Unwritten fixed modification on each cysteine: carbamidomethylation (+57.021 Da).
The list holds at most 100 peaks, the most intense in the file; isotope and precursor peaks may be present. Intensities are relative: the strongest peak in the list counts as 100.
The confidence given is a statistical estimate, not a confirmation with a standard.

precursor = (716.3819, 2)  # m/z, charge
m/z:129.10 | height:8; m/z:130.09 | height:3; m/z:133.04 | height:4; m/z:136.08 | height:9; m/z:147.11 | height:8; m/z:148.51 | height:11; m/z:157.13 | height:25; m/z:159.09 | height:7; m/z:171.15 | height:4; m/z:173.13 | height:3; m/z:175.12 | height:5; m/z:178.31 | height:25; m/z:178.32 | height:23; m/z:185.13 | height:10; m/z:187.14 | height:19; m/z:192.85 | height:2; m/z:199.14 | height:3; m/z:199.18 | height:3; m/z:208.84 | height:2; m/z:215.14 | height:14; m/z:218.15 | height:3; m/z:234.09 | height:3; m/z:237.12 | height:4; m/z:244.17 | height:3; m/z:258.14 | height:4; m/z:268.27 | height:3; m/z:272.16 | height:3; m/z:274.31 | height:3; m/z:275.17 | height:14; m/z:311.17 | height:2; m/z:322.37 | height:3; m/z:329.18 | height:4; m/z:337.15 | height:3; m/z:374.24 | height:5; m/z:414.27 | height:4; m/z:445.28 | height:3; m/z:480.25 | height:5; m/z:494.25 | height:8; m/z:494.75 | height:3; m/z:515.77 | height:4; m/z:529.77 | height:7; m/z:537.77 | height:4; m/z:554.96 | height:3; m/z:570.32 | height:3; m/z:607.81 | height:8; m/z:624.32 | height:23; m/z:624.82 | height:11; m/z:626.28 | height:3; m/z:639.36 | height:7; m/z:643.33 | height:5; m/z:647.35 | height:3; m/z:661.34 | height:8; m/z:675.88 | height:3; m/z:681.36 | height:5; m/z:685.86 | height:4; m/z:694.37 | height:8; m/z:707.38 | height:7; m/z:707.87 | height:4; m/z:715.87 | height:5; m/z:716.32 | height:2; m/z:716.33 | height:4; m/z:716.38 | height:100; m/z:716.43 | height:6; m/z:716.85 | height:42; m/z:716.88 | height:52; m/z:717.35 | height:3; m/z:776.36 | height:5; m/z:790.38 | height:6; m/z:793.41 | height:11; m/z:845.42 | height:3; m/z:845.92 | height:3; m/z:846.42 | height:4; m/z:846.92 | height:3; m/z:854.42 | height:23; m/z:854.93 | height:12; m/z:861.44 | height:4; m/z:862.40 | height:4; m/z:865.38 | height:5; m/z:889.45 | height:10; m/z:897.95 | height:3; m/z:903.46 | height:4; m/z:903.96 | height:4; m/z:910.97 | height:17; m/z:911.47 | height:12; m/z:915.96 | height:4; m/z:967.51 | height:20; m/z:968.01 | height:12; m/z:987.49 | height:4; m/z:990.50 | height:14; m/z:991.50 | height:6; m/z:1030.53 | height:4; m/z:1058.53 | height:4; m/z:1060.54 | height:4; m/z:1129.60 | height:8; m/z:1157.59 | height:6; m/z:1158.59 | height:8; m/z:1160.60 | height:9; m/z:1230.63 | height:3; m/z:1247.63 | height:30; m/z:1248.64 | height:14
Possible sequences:
- AISGLTIDGHAVGAK and a sodium ion in place of a proton (+21.982 Da), position not fixed by the fragments: fairly confident
From protein: IgGFc-binding protein (FCGBP, Q9Y6R7); Position in protein: 366-380; Protein's organism: Homo sapiens
Interpreted peaks: 147.11 is y1, 218.15 is y2, 275.17 is y3, 374.24 is y4, 445.28 is y5, 639.36 is y7, 776.36 is y8, 889.45 is y9, 990.50 is y10, 1160.60 is y12, 1247.63 is y13, 624.32 is y13++, 185.13 is b2, 272.16 is b3, 329.18 is b4, 793.41 is b8, 987.49 is b10, 494.25 is b10++, 1058.53 is b11, 529.77 is b11++, 1157.59 is b12, 607.81 is b13++, 643.33 is b14++, 129.10 is y1-H2O, 130.09 is y1-NH3, 258.14 is y3-NH3, 311.17 is b4-H2O, 157.13 is a2, 244.17 is a3, 1030.53 is a11, 1129.60 is a12, 707.38 is p-H2O++, 716.38 is p++, 187.14 is int. LT-CO, 215.14 is int. LT, 494.75 is b10++ iso1, 624.82 is y13++ iso1, 707.87 is p-H2O++ iso1, 716.88 is p++ iso1, 991.50 is y10 iso1, 1158.59 is b12 iso1, 1248.64 is y13 iso1

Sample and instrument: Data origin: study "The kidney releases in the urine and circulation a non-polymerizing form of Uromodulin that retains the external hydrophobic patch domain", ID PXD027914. The sample under study is from Homo sapiens. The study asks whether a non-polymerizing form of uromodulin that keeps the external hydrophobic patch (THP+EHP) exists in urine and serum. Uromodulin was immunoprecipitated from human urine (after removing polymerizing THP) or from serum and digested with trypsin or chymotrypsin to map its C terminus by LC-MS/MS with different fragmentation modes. Proteolytic enzyme: trypsin. For these spectra the fragmentation method was HCD.